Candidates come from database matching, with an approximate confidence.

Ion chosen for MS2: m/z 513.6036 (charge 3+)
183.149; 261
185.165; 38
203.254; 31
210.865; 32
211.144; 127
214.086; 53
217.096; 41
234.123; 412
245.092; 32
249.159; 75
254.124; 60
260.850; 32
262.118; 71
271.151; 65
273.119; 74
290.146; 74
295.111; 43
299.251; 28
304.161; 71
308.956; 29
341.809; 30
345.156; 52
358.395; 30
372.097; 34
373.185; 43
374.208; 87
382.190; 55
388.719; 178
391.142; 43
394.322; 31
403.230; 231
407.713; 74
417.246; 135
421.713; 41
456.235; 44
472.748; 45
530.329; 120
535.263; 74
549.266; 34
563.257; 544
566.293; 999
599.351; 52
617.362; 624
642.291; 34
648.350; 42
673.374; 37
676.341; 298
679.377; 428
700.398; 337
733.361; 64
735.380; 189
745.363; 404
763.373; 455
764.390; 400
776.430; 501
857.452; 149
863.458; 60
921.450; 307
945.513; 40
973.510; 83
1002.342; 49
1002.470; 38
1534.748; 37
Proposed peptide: NRYELSPLYIDR
Reliability: 0.99
Formula: C69H107N19O21
Precursor mass error: +0.1 ppm
Explained intensity: 59%
Measured neutral mass: 1537.789 Da
Peaks accounted for:
internal PL-CO	183.149
internal PL	211.144
b2-NH3	254.124
b2	271.151
y2-NH3	273.119
y2	290.146
b6-H2O^2	373.185
internal PLY	374.208
b6^2	382.190
y6^2	388.719
y3	403.230
b7-H2O^2	421.713
a4	535.263
y4-NH3	549.266
b4	563.257
y4	566.293
a5	648.350
b5	676.341
y5	679.377
a6	735.380
b6-H2O	745.363
b6	763.373
y6	776.430
y7	863.458
a8	945.513
b8	973.510

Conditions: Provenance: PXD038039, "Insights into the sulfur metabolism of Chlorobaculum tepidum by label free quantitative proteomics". Sample: Chlorobaculum tepidum TLS. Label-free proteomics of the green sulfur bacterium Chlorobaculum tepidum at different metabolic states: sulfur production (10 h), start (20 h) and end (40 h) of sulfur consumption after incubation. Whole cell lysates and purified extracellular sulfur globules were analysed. Digestion was done with trypsin. The data were collected using HCD fragmentation.